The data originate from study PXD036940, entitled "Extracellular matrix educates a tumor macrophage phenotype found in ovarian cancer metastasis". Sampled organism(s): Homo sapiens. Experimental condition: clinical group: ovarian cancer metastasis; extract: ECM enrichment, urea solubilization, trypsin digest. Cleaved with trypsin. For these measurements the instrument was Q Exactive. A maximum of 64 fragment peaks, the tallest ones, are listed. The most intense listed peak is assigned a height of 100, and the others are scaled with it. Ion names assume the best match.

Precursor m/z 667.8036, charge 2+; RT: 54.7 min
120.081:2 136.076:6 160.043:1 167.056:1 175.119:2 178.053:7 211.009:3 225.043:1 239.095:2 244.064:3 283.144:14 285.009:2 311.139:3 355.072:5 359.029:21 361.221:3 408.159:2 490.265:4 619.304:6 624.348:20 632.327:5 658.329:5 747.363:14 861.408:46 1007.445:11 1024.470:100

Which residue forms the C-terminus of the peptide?
Arginine, i.e. R.

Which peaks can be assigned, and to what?
175.12 = y1+ +R, 361.22 = y3+ +SV, 490.27 = y4+ +E, 619.30 = y5+ +E, 747.36 = y6+ +Q, 861.41 = y7+ +N, 1024.47 = y8+ +Y, 311.14 = b2+ +YF, 1007.45 = y8-NH3+, 283.14 = a2+, 120.08 = immonium F, 136.08 = immonium Y

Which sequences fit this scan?
YFYNQEESVR [secure]

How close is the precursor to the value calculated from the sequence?
The error is -0.9 ppm relative to the theoretical m/z of 667.8042.

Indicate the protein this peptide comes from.
HLA class II histocompatibility antigen, DRB1 beta chain (HLA-DRB1, P01911), residues 59 to 68.